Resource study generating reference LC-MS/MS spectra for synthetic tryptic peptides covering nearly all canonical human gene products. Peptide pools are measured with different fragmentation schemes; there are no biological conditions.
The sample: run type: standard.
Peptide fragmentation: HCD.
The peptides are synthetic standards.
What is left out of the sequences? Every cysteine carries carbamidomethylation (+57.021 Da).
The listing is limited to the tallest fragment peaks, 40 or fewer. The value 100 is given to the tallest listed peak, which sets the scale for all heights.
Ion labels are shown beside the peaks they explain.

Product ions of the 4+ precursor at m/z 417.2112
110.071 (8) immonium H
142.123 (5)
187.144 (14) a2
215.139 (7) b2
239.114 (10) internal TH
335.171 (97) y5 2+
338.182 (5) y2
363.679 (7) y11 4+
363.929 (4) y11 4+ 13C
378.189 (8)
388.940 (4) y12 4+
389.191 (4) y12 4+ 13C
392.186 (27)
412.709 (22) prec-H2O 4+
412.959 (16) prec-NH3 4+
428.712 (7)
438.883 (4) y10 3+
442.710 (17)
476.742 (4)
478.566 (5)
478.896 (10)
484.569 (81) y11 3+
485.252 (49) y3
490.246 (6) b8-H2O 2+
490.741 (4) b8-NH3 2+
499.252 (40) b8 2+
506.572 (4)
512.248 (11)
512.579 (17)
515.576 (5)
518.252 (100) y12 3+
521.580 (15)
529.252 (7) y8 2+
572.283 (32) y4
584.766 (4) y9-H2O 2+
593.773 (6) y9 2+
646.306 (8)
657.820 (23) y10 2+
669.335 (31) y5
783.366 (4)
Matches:
1. LTHKEHNHPSFYR (almost certain, 99%)
Mods: none; Molecular formula: C75H108N24O20; Calculated monoisotopic mass: 1664.8172 Da; Precursor error: -0.9 ppm; Bonds covered: 9 of 12; Observed mass: 1664.816 Da; Order not shown by the fragments: H6-H8, Y12-R13